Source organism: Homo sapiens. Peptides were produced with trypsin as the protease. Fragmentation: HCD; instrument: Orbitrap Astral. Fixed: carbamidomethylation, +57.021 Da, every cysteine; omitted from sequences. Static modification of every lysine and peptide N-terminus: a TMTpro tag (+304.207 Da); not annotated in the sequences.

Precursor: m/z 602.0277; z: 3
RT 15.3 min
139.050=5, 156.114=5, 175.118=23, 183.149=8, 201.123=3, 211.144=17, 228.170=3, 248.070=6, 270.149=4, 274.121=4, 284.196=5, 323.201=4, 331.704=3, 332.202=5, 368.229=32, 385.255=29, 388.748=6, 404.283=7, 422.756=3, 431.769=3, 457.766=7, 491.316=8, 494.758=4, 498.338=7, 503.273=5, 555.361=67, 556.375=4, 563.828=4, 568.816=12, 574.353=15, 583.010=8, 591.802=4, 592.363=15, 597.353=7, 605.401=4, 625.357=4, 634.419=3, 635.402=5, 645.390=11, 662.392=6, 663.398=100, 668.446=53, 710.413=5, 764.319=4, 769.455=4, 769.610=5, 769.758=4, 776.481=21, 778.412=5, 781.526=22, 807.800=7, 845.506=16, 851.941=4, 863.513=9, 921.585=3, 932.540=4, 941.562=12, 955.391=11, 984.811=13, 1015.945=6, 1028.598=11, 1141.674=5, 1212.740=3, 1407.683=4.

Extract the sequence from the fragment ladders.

The precursor sits at m/z 602.0277 with charge 3+, so the neutral mass is 1803.061 Da.

y series, read from the C-terminus, beginning at water plus a proton (19.018):
y1 175.118: +156.100 = R
y3 385.255: +210.137 = possibly L/I + P (order not shown)
y4 498.338: +113.083 = L/I
y5 555.361: +57.023 = G
y6 668.446: +113.085 = L/I
y7 781.526: +113.080 = L/I
y8 941.562: +160.036 = C(+57.02)
y9 1028.598: +87.036 = S
y10 1141.674: +113.076 = L/I
Remaining mass between the last y ion and MH+: 662.39 = residues not identified by this step

The b series goes from the N-terminus, and its starting value is a proton (1.007):
b1 404.283: +403.276 = V with the terminal +304.21
b2 491.316: +87.033 = S
b3 592.363: +101.047 = T
b4 663.398: +71.035 = A
b5 776.481: +113.083 = L/I
b6 863.513: +87.032 = S

The steps fix VSTALSCLLGL<210.137>R, where a mass stands for residues that they leave open. Each L may be isoleucine.

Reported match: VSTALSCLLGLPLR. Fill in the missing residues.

PL weighs 210.137, for the gap of 210.137.
Total: 1803.061 Da calculated, 1803.061 Da from the precursor.

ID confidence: confident, 99%
Annotated peaks: b4 (663.398), y5 (555.361), y6 (668.446), y3-NH3 (368.229), y3 (385.255), y1 (175.118), y7 (781.526), b5 (776.481), LP internal (211.144), b6-H2O (845.506), b3-H2O (574.353), b3 (592.363), y8 (941.562), b4-H2O (645.390), y9 (1028.598), b6 (863.513), LP-CO internal (183.149), b2 (491.316), b1 (404.283), y4 (498.338), SC internal (248.070), y10 (1141.674), LLG internal (284.196), a4 (635.402), CL internal (274.121), LS internal (201.123)